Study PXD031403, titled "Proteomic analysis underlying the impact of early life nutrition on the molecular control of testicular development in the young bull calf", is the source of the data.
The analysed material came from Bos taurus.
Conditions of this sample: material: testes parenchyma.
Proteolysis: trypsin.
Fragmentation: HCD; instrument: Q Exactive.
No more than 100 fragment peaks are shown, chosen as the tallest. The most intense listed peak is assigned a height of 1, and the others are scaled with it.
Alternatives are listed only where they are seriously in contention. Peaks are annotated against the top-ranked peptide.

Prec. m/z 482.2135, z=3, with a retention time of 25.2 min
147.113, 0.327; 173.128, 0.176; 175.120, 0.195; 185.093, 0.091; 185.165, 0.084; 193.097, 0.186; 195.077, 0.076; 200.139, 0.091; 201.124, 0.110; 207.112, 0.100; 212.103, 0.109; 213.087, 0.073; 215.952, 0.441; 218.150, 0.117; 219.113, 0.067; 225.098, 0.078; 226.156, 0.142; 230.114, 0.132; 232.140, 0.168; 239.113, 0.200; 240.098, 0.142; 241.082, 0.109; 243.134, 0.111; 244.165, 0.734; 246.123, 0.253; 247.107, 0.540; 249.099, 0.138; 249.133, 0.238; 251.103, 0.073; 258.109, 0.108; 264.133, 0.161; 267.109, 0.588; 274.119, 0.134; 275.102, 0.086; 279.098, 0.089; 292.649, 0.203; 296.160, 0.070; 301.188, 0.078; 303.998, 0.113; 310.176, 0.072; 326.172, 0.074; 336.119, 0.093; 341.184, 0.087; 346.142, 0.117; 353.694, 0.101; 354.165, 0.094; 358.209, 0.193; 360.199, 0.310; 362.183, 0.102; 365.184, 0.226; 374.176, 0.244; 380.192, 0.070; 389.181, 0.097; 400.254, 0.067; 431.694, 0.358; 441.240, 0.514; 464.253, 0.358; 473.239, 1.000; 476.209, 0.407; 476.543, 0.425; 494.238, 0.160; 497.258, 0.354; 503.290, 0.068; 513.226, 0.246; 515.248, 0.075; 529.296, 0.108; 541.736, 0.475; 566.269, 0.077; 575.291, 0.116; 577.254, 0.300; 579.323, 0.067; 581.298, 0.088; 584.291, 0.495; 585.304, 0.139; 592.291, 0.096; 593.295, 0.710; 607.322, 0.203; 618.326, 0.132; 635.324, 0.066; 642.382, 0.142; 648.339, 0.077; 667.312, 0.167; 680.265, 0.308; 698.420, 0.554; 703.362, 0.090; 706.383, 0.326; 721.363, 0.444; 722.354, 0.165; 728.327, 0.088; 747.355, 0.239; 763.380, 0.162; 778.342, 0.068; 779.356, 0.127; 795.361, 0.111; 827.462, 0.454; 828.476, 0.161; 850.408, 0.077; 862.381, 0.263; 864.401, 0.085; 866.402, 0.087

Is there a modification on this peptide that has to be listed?
No, there is none to report.

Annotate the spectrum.
y1 at 175.120; y2 at 232.140; y3 at 360.199; y4 at 497.258; y4++ at 249.133; y5 at 584.291; y5++ at 292.649; y6 at 747.355; y6++ at 374.176; y7 at 862.381; y7++ at 431.694; y8++ at 513.226; y9++ at 541.736; y10++ at 577.254; b2-H2O at 274.119; b2-NH3 at 275.102; b3-NH3 at 346.142; b6-H2O at 680.265; a2 at 264.133; precursor-H2O+++ at 476.209; int(GYD) at 336.119; precursor-H2O+++ isotope at 476.543

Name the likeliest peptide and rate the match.
1. QYAGYDYSHQGR (99%)
Probable second peptide in the scan: HELNINPK/2 at m/z 482.76, with y1 at 147.113; y2 at 244.165; b2 at 267.109; y3 at 358.209; b3 at 380.192; b4 at 494.238; b5 at 607.322; y6 at 698.420; b6 at 721.363; y7 at 827.462